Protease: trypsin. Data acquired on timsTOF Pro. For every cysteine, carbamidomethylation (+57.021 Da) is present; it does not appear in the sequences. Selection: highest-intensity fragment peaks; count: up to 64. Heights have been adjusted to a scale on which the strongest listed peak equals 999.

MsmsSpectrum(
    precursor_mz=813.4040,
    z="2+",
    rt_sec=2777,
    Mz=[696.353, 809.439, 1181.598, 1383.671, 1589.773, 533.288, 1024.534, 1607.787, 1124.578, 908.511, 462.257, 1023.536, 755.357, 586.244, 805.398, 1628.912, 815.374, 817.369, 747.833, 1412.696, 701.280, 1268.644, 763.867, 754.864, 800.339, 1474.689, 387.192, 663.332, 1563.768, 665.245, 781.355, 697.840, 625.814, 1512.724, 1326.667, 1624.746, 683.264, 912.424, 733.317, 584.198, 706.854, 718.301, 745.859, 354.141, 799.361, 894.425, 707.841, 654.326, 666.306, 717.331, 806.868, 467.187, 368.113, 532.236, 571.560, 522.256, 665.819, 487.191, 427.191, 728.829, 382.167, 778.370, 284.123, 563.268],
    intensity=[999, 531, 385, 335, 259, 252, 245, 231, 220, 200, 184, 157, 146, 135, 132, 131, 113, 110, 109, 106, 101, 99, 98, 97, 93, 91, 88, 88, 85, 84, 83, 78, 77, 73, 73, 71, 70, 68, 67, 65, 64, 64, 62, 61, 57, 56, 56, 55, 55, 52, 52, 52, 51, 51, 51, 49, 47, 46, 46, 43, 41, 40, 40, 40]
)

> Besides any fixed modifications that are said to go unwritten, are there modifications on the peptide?
No modifications to list.

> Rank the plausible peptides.
VNSGSGTDVIYADSLK (prob. 99%)

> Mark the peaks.
y4+: 462.257
y5+ +A: 533.288
y6+ +Y: 696.353
y7+ +I: 809.439
y8+ +V: 908.511
y9+ +D: 1023.536
y10+ +T: 1124.578
y11+ +G: 1181.598
y12+ +S: 1268.644
y13++ +G: 663.332
y14+ +S: 1412.696
y14++: 706.854
y15++ +N: 763.867
b8+: 718.301
b9+ +V: 817.369
y12-H2O++: 625.814
y13-H2O++: 654.326
y14-H2O++: 697.840
y15-H2O++: 754.864
y15-NH3++: 755.357
b3-NH3+: 284.123
b5-H2O+: 427.191
b7-NH3+: 586.244
b8-NH3+: 701.280
b9-H2O+: 799.361
b9-NH3+: 800.339

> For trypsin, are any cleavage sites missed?
None.

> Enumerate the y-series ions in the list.
y4, y5, y6, y7, y8, y9, y10, y11, y12, y13, y14 and y15.